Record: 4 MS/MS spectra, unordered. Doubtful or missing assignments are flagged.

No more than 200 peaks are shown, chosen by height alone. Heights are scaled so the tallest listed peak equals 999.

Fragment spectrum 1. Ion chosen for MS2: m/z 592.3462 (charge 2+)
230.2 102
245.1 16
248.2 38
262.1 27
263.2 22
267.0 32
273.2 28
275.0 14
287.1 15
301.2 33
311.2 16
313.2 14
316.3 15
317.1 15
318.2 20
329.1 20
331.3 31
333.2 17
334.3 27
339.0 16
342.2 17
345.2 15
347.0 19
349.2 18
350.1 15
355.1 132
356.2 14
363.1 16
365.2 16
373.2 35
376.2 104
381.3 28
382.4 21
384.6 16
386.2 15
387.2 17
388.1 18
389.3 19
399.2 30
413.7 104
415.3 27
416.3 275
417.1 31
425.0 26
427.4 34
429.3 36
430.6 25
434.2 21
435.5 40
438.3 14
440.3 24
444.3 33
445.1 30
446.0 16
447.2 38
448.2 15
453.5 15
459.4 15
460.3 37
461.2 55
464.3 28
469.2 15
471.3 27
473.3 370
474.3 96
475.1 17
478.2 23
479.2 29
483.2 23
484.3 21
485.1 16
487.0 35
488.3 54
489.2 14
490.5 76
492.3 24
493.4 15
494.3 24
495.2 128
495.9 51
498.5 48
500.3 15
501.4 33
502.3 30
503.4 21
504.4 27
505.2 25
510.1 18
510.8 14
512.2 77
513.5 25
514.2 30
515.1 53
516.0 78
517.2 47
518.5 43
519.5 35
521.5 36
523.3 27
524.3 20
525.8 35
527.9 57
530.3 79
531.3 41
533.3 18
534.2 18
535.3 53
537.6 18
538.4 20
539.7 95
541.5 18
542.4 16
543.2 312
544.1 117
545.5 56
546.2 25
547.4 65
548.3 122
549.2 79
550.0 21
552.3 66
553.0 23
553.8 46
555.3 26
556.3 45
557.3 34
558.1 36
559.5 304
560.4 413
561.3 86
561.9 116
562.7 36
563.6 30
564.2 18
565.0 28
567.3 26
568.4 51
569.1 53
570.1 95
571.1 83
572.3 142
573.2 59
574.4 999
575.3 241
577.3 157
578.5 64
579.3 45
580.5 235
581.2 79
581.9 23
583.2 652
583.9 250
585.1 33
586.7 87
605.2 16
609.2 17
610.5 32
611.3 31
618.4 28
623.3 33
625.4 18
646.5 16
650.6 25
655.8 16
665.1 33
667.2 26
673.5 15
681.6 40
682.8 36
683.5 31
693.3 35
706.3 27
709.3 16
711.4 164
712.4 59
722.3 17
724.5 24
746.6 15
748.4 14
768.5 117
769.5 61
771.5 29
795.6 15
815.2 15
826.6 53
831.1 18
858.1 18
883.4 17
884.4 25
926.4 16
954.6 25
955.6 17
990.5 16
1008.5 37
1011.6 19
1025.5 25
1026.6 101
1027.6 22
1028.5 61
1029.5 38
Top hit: [TMT6plex]-AN[Deamidated]GTHPK[TMT6plex] (85%)
Modifications: a TMT 6/10/11-plex tag on the N-terminus, deamidation on N2 and a TMT 6/10/11-plex tag on K7
Formula: C46[13C]8H88N12[15N]2O15
Ion assignments: 376.2 is y(1), 610.5 is y(3), 768.5 is y(5), 301.2 is b(1), 416.3 is b(2), 574.4 is b(4), 399.2 is b(2)-NH3, 556.3 is b(4)-H2O, 273.2 is a(1), 473.3 is b(3) or y(2), 711.4 is y(4) or b(5), 583.2 is prec-H2O^2+, 417.1 is b(2) isotope, 575.3 is b(4) isotope, 769.5 is y(5) isotope

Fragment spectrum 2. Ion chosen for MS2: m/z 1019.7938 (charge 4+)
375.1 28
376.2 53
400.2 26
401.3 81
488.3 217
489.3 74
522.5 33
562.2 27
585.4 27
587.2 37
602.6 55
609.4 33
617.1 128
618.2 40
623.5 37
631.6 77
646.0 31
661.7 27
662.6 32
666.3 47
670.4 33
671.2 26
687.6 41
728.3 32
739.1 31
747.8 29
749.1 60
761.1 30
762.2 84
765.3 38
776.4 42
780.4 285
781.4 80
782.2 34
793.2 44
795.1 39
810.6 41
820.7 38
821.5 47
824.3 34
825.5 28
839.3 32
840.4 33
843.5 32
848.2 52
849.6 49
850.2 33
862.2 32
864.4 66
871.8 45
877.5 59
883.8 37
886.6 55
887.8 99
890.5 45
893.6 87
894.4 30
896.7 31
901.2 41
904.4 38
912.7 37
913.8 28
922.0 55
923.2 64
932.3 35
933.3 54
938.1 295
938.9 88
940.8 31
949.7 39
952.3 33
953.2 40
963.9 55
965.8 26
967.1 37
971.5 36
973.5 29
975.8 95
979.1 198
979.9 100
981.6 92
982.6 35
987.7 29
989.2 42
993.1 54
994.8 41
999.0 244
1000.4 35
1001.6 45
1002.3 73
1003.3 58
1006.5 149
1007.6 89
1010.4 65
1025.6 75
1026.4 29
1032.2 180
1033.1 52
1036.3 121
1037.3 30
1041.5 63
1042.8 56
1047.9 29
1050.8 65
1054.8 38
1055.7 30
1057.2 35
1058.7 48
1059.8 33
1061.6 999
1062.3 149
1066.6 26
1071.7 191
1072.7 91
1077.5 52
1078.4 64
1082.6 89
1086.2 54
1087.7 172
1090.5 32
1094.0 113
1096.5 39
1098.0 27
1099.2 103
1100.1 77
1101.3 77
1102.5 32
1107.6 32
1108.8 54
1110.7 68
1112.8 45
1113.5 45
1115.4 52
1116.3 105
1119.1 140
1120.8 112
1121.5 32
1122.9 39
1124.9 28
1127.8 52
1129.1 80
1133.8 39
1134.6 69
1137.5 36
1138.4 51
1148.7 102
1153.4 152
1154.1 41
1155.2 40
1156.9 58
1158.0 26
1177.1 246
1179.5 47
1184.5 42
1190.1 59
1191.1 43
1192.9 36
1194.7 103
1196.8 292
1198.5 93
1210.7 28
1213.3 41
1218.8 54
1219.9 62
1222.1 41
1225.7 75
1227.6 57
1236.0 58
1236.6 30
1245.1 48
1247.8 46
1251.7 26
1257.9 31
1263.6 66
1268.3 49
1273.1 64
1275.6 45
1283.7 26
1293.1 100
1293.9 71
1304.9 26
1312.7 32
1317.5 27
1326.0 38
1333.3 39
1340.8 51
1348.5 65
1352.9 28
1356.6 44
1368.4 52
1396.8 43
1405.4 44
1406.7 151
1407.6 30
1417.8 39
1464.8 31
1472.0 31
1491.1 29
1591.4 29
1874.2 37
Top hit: [TMT6plex]-K[TMT6plex]PC[Carbamidomethyl]VLILDDATSALDANSQLQVEQLLYESPER as its M+2 isotope (85%)
Modifications: a TMT 6/10/11-plex tag on the N-terminus, a TMT 6/10/11-plex tag on K1 and carbamidomethylation on C3
Formula: C172[13C]8H295N43[15N]2O59S
Ion assignments: 401.3 is y(3), 488.3 is y(4), 617.1 is y(5), 780.4 is y(6), 893.6 is y(7), 1006.5 is y(8), 1134.6 is y(9), 1263.6 is y(10), 1036.3 is b(15)^2+, 1071.7 is b(16)^2+, 1293.1 is b(20)^2+, 1406.7 is b(22)^2+, 1061.6 is b(25)^3+, 489.3 is y(4) isotope, 618.2 is y(5) isotope, 781.4 is y(6) isotope, 894.4 is y(7) isotope, 1007.6 is y(8) isotope

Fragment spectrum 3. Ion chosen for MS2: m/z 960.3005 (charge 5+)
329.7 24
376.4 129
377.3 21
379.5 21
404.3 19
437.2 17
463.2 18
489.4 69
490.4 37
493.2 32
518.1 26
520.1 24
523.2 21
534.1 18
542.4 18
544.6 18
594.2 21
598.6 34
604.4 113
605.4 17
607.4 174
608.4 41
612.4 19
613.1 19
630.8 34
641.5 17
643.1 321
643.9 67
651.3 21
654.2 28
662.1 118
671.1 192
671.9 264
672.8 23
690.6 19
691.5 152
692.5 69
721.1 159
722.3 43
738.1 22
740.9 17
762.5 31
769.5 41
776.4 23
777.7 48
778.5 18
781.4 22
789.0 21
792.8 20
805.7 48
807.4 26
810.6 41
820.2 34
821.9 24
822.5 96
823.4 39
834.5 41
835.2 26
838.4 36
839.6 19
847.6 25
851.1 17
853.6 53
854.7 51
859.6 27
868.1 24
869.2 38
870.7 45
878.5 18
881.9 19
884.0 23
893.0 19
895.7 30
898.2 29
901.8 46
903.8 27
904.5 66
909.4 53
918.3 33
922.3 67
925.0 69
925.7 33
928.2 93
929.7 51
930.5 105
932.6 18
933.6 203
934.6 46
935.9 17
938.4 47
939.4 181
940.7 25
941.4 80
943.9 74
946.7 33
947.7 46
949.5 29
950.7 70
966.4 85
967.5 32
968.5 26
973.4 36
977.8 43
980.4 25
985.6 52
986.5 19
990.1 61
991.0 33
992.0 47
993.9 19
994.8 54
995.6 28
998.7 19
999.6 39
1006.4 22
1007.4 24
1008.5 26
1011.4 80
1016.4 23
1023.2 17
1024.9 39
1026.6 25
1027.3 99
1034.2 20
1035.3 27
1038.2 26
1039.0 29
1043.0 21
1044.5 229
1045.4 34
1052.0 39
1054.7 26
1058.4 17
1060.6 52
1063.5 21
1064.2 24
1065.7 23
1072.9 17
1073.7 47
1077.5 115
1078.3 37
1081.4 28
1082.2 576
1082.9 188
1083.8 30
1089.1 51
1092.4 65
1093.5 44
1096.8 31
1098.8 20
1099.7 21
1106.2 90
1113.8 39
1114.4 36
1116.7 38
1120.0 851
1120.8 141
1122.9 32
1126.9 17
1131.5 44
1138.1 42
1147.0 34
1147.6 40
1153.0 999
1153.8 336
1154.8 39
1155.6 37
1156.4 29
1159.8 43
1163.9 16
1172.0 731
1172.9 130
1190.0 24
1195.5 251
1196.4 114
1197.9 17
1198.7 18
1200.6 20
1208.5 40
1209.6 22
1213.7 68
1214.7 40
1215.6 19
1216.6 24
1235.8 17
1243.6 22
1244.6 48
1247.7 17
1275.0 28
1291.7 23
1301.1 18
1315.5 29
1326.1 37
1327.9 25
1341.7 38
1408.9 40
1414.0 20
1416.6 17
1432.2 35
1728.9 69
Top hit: [TMT6plex]-GDQIGSYFGSVLC[Carbamidomethyl]SVDVDK[TMT6plex]DTITDVLLVGAPMYMSDLK[TMT6plex] as its M+1 isotope (98%)
Modifications: a TMT 6/10/11-plex tag on the N-terminus, carbamidomethylation on C13, a TMT 6/10/11-plex tag on K19 and a TMT 6/10/11-plex tag on K38
Formula: C204[13C]12H346N45[15N]3O67S3
Ion assignments: 376.4 is y(1), 489.4 is y(2), 604.4 is y(3), 691.5 is y(4), 822.5 is y(5), 985.6 is y(6), 1116.7 is y(7), 1213.7 is y(8), 607.4 is y(8)^2+, 643.1 is y(9)^2+, 1341.7 is y(10), 721.1 is y(11)^2+, 941.4 is y(15)^2+, 1153.0 is y(27)^3+, 671.1 is b(11)^2+ or y(10)^2+, 377.3 is y(1) isotope, 605.4 is y(3) isotope, 692.5 is y(4) isotope, 823.4 is y(5) isotope, 986.5 is y(6) isotope, 1214.7 is y(8) isotope

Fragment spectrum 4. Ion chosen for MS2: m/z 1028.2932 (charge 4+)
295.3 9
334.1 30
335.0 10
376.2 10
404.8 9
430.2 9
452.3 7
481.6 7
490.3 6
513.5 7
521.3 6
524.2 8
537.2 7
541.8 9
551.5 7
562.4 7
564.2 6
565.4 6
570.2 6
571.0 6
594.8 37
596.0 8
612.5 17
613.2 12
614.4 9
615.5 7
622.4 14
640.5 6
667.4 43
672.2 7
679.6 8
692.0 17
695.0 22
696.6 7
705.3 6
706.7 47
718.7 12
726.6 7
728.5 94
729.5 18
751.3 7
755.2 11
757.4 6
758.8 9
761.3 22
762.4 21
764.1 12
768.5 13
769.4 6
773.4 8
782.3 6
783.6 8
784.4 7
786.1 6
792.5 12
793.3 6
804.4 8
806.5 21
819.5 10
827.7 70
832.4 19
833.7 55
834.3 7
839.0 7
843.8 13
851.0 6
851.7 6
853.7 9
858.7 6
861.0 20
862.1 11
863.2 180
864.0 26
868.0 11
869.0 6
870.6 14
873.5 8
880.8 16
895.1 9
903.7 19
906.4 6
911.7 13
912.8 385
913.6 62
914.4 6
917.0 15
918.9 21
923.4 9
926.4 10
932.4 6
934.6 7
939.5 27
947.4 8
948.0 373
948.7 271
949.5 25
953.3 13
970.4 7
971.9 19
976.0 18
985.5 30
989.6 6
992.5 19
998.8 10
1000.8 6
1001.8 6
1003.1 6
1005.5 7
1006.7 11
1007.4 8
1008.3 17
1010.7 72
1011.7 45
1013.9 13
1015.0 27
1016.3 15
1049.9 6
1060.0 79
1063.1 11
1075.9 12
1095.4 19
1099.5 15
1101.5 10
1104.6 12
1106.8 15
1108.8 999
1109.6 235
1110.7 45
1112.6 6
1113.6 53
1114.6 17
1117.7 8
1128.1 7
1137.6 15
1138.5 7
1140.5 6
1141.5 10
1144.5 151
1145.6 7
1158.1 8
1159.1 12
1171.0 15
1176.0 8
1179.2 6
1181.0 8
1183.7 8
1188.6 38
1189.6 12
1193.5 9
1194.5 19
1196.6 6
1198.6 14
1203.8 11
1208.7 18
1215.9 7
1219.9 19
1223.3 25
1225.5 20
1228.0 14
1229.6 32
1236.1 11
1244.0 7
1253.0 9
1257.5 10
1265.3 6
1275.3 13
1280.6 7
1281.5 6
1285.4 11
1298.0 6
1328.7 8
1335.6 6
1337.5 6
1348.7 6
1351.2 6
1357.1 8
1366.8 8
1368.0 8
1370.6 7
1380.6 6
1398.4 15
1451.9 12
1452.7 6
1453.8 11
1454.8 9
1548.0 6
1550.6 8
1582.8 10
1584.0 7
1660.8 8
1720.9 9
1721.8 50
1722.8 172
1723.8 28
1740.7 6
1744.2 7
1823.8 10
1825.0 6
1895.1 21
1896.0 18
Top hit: [TMT6plex]-TVLGPDTAEPATAEAAVAPPDAGLPLPGLPAEGS[Phospho]PPPK[TMT6plex] (80%)
Ion assignments: 667.4 is y(4), 334.1 is y(4)^2+, 1188.6 is y(9), 594.8 is y(9)^2+, 728.5 is y(12)^2+, 833.7 is y(14)^2+, 1108.8 is y(20)^2+, 1229.6 is y(23)^2+, 1113.6 is b(9), 863.2 is b(16)^2+, 912.8 is b(17)^2+, 1895.1 is b(18), 948.0 is b(18)^2+, 1223.3 is b(24)^2+, 1722.8 is b(34)^2+, 1721.8 is b(35)-H3PO4^2+, 1144.5 is y(21)^2+ or y(22)-H3PO4^2+, 1114.6 is b(9) isotope, 1189.6 is y(9) isotope, 1896.0 is b(18) isotope

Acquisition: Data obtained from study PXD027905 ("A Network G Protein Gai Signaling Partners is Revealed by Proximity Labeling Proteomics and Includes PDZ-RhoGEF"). The sample was prepared from Homo sapiens. Cleaved with trypsin. Instrument: Orbitrap Fusion (fragmentation by CID). MS2 resolution: low (0.5 m/z tolerance).